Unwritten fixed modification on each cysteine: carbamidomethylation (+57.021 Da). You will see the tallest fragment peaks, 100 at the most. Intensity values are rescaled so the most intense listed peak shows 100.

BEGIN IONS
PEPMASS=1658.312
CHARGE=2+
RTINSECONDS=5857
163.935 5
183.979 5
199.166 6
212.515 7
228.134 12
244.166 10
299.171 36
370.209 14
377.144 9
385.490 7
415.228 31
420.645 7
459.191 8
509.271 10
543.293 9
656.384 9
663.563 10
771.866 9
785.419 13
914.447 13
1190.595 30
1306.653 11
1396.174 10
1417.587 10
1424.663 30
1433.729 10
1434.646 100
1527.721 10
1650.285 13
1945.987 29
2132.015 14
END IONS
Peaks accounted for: y2 244.166 | y4 415.228 | y5 543.293 | y6 656.384 | y7 785.419 | y8 914.447 | y10 1190.595 | y12 1433.729 | y18 1945.987 | y20 2132.015 | b2 228.134 | b3 299.171 | b4 370.209 | b6-NH3 509.271 | b30-H2O²⁺ 1527.721 | internal PMTE 459.191
Best candidate: VQAAVGPMTESLGEGQGQAAKDYIEELQGNPK
Confidence: strong
Formula: C141H227N39O51S | Matched intensity: 52% | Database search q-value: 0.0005 | Source protein: Apolipoprotein A-II (apoa2, A0A1S3N7Q2) | Location: 51-82 | Residues whose order the peaks leave open: V1-Q2, V5-L12, G13-E14, G15-A20, K21-D22, Y23-I24, G29-N30, P31-K32

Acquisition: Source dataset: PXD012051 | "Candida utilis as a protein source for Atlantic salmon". Source organism: Salmo salar. Plasma diluted to 40 µg protein, in-solution trypsin digestion, ZipTip C18 cleanup; nanoLC on 50 cm Acclaim PepMap C18 coupled to Q Exactive, DDA top-10 HCD, label-free MS1 quantification with MaxQuant. Conditions of this sample: material: blood plasma. The proteins had been digested by trypsin. Instrument | Q Exactive.